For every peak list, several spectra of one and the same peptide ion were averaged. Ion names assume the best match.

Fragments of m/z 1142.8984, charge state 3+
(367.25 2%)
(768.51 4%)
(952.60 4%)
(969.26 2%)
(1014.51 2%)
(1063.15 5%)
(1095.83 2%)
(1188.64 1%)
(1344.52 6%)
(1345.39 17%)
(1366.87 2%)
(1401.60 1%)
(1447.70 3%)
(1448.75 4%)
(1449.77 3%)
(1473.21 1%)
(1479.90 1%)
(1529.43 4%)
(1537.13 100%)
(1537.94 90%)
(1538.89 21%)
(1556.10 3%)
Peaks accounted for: 768.51: y6+; 952.60: y8+ +AL; 1447.70: y12+
Likeliest peptide: (ac)-ASIPASELPEC(cam)EK(ac)QELLC(cam)TYAALILHEEK (prob. 60%)

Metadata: The origin of the sample is Plasmodium falciparum. The experiment used CID for fragmentation. Fragment masses are of low resolution, good to about 0.5 m/z.